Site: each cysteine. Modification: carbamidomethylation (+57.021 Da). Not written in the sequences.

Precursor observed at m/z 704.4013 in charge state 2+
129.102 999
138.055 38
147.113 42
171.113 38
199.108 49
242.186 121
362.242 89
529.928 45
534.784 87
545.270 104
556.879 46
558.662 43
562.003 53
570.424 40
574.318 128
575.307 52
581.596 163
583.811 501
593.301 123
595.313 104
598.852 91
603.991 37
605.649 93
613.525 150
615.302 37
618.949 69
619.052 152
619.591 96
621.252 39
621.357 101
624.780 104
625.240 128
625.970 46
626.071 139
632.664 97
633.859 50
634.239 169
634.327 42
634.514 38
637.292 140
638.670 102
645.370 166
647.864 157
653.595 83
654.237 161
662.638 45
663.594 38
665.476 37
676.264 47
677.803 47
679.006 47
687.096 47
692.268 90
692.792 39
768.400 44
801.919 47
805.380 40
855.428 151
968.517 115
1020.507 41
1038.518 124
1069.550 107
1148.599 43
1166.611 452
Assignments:
147.113 y1 +K
362.242 y3 +SK
574.318 y5 +PD
768.400 y7 +GH
855.428 y8 +S
968.517 y9 +I
1069.550 y10 +T
1166.611 y11 +P
583.811 y11^2
647.864 y12^2 +K
242.186 b2 +IK
129.102 y1-H2O
1148.599 y11-H2O
575.307 y11-NH3^2
593.301 int. PTISGH
Possible identities:
- IKPTISGHPDSKK (prob. 99%)
PTMs: none
Elemental formula: C62H106N18O19
Theoretical neutral mass: 1406.7882 Da
Precursor error: -0.1 ppm
Backbone bonds with an ion: 9 of 12
Protein: Sperm acrosome developmental regulator (SPACDR, Q8IZ16)
Observed mass: 1406.788 Da

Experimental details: The biological material was derived from Homo sapiens. The sample: material: ejaculated spermatozoa. Cleaved with trypsin. The fragmentation method was HCD.